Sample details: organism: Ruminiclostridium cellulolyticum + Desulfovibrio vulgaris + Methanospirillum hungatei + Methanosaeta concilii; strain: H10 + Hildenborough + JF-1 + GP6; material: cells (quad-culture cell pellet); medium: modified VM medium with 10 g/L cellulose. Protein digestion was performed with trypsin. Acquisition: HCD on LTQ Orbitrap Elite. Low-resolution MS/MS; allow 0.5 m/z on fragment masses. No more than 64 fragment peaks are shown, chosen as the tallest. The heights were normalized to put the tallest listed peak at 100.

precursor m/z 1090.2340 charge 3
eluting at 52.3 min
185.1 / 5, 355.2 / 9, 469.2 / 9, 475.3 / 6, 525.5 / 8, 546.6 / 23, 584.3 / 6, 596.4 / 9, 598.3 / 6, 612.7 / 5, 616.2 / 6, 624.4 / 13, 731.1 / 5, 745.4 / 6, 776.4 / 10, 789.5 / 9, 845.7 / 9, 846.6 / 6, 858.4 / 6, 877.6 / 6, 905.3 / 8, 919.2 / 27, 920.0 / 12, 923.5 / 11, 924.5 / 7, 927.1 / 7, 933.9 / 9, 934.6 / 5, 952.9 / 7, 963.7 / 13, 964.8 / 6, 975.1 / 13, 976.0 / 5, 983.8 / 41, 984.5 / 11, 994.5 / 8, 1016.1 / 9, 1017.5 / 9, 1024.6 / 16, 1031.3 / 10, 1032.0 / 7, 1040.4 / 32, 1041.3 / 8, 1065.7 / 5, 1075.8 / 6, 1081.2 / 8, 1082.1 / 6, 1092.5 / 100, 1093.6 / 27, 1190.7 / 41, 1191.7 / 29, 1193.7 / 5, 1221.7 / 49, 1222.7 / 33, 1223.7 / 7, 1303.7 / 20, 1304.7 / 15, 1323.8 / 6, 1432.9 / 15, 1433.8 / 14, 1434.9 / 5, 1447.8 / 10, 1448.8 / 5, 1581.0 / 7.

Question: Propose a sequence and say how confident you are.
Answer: IVGVRVPLEEEPEQNFEIVPAFWDNTLK - near certain

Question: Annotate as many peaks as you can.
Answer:
  475.3 y4
  525.5 b5
  546.6 y9^2
  624.4 b6
  776.4 y6
  845.7 b15^2
  919.2 b16^2
  923.5 y7
  924.5 y7 iso1
  963.7 b9
  964.8 b9 iso1
  983.8 b17^2
  994.5 y8
  1024.6 y17^2
  1031.3 b18-18^2
  1040.4 b18^2
  1092.5 b10
  1093.6 b10 iso1
  1190.7 y10
  1191.7 y10 iso1
  1193.7 a11
  1221.7 b11
  1222.7 b11 iso1
  1303.7 y11
  1304.7 y11 iso1
  1432.9 y12
  1433.8 y12 iso1
  1447.8 b13
  1448.8 b13 iso1

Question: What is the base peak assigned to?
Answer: The ion at m/z 1092.5 is b10, corresponding to the first 10 residues (IVGVRVPLEE), charge 1+.

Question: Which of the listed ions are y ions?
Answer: y4, y6, y7, y8, y9, y10, y11, y12 and y17.